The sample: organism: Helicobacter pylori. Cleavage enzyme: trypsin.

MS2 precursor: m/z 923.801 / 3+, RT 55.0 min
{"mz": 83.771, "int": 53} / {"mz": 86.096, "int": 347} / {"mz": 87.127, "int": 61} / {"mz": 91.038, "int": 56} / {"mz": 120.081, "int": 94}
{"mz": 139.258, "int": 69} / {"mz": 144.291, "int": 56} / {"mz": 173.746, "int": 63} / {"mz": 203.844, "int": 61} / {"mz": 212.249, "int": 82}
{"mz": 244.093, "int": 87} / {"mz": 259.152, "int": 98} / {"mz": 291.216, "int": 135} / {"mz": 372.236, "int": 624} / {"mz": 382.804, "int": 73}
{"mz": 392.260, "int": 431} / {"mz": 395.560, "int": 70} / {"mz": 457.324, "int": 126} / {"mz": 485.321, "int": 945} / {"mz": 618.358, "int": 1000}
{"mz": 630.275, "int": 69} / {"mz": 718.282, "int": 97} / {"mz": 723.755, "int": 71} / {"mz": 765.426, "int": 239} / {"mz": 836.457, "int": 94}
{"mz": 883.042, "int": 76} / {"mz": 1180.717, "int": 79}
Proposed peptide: [iTRAQ4plex]-NLIPFDQM[Oxidation]TIEDLNEAFPETK[iTRAQ4plex]
Confidence: 0.90
Molecular formula: C118[13C]6H193N27[15N]2O40S | Explained intensity: 80% | Cleavages seen: 8 of 20 | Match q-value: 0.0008 | Precursor neutral mass: 2768.381 Da
Annotated peaks: {"291.22": "y1", "392.26": "y2", "618.36": "y4", "765.43": "y5", "836.46": "y6", "259.15": "b1", "372.24": "b2", "485.32": "b3", "457.32": "a3", "244.09": "DQ internal", "86.10": "imm(L/I)", "120.08": "imm(F)"}